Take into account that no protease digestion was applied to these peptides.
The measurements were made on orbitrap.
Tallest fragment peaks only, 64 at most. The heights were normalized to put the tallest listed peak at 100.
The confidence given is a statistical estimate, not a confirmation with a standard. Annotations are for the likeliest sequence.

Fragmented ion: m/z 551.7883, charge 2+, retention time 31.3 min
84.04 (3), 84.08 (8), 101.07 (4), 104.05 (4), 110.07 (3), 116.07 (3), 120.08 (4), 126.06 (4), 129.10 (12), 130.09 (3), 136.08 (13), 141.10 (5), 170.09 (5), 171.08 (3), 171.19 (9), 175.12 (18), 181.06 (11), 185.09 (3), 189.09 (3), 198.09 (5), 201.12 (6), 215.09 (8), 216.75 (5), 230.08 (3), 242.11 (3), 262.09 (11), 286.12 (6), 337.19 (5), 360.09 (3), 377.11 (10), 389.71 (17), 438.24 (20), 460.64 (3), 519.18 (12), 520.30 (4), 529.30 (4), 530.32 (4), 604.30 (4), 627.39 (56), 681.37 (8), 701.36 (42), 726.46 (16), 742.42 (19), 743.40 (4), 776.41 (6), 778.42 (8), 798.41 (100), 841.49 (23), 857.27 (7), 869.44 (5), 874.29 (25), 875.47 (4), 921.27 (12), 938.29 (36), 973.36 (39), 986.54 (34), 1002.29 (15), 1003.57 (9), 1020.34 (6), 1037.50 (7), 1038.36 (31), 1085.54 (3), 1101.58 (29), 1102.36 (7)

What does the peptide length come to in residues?
A total of 9 residues.

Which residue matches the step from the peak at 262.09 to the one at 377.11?
A gap of 115.02 fits aspartate (D), residue mass 115.03.

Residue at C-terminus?
Residue: arginine (R).

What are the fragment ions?
84.08 imm K-NH3, 104.05 imm M, 175.12 y1, 198.09 b2-CH4SO, 262.09 b2, 360.09 b3-NH3, 377.11 b3, 627.39 y5, 726.46 y6, 841.49 y7

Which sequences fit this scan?
NM(ox)DVPNIKR - confident, 98%

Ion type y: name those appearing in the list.
y1, y5, y6 and y7.

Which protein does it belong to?
Eukaryotic translation initiation factor 5A-1 (EIF5A, P63241), residues 78 to 86; the same sequence is also encoded elsewhere (other genes: 2).

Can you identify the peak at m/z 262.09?
m/z 262.09, ion b2, the first 2 residues (NM), charge 1+.